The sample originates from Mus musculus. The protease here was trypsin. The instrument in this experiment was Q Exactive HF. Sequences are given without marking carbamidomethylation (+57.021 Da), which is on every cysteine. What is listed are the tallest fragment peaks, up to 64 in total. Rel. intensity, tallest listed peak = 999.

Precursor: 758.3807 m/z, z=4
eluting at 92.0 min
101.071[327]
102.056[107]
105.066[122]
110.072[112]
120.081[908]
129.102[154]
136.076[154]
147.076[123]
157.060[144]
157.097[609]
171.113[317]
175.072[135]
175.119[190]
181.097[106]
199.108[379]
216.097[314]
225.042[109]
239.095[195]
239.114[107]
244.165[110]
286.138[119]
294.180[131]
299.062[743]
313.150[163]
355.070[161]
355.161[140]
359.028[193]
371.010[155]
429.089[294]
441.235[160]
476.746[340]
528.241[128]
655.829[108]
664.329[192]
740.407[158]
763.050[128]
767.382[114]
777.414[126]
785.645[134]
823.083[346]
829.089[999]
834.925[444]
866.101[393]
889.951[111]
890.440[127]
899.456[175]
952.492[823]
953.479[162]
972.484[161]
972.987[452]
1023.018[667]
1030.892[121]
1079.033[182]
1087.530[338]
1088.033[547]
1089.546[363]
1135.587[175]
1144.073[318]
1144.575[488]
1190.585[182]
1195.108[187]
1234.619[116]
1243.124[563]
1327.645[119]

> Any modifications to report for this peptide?
Modifications to report: none.

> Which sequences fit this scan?
VGSSSQPTLETFQDLLHTHPDAFYLAR (confidence 0.99)

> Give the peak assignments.
101.071  imm. Q
102.056  imm. E
110.072  imm. H
120.081  imm. F
129.102  a2
136.076  imm. Y
147.076  int SS-28
157.060  int SS-18
157.097  b2
171.113  int PT-28
175.072  int SS
175.119  y1
181.097  int PT-18
199.108  int PT
216.097  int SQ
239.114  int HT
313.150  b4-18
441.235  int PTLE
476.746  y8^2
528.241  b6-18
664.329  y11^2
740.407  y6
763.050  y19^3
777.414  y13^2
829.089  y21^3
834.925  y14^2
889.951  y15-18^2
890.440  y15-17^2
952.492  y8
972.484  y16^2
1023.018  y17^2
1079.033  y18-17^2
1087.530  b11
1089.546  y9
1144.073  y19^2
1144.575  y19^2 iso1
1190.585  y10
1243.124  y21^2
1327.645  y11

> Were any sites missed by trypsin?
No.

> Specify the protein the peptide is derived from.
Microspherule protein 1 (Mcrs1, Q99L90), residues 220 to 246.

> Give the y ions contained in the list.
y1, y6, y8, y9, y10, y11, y13, y14, y16, y17, y19 and y21.

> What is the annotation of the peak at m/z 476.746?
The identity of the m/z 476.746 peak is y8^2: the last 8 residues (PDAFYLAR), charge 2+.